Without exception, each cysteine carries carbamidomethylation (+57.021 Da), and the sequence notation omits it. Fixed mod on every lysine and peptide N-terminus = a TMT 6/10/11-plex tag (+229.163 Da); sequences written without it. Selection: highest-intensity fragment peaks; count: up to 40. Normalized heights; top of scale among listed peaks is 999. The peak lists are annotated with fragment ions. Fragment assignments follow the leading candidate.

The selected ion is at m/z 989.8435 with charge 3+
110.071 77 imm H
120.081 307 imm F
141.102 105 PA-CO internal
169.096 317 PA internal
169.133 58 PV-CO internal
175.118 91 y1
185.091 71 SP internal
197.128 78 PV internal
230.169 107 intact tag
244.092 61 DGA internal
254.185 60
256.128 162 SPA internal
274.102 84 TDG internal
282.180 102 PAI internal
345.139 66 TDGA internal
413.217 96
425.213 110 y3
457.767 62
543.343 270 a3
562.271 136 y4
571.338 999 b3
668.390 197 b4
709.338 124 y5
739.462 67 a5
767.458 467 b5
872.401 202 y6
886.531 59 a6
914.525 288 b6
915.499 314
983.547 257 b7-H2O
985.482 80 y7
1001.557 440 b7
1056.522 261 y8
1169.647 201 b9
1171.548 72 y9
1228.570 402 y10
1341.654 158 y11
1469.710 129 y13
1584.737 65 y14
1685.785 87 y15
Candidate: NNIPVFSPAITDGAIGDAIYFHSYR - 99%
Modifications: only the fixed ones
Elemental formula: C134[13C]4H204N33[15N]O39
Precursor mass error: -1.4 ppm
Intensity explained: 93%
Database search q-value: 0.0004
Organism: Nematostella vectensis
Measured neutral mass: 2966.509 Da

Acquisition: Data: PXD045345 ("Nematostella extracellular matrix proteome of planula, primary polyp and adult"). The specimen is from Nematostella vectensis. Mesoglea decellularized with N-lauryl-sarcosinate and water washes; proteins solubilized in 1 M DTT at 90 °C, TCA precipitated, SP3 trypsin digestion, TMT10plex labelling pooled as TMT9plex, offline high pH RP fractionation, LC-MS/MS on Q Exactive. Sample conditions: material: decellularized mesoglea (extracellular matrix). Protease: trypsin. Run on Q Exactive.